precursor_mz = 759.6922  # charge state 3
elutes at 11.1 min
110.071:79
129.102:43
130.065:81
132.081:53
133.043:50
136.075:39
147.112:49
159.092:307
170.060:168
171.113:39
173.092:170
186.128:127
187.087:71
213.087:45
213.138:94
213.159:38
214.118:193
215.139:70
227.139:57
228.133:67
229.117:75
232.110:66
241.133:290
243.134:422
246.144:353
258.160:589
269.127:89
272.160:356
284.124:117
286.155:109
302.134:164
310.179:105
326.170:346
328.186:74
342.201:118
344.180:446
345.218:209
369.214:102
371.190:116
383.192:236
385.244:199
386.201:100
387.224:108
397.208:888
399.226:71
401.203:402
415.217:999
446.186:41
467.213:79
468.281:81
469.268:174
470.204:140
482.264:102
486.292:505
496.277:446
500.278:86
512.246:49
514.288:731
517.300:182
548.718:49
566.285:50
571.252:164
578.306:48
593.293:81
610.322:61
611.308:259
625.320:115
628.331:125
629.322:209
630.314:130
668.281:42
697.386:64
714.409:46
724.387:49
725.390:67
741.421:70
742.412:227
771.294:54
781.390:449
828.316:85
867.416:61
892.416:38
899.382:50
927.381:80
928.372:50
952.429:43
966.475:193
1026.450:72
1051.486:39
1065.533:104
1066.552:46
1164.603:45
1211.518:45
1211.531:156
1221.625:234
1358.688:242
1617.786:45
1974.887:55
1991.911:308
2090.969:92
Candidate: WVC[Carbamidomethyl]VDC[Carbamidomethyl]VHGVVGQPLTC[Carbamidomethyl]YK
Estimated confidence: secure, 99%
Also possible: none
Modifications: carbamidomethylation on C3, carbamidomethylation on C6 and carbamidomethylation on C17 | Chemical formula: C100H153N27O28S3 | Mass error: +0.3 ppm | Explained intensity: 24% | Backbone bonds with an ion: 14 of 18 | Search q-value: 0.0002 | Measured neutral mass: 2276.055 Da
Explained peaks:
a(2): 258.160
y(6): 781.390
y(17): 1991.911
imm W: 159.092
y(11)²⁺: 611.308
y(12): 1358.688
y(11): 1221.625
y(8): 966.475
y(4): 571.252
y(3): 470.204
b(2): 286.155
y(2): 310.179
y(9): 1065.533
y(18): 2090.969
imm H: 110.071
y(17)-NH3: 1974.887
imm C(cam): 133.043
y(1): 147.112
y(14): 1617.786
y(10): 1164.603
y(1)-H2O: 129.102
b(3): 446.186
imm Y: 136.075
y(7)-NH3: 892.416

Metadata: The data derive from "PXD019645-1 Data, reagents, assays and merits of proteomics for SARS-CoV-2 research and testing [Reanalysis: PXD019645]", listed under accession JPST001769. Enzyme: trypsin. Instrument for these spectra: Orbitrap Fusion Lumos.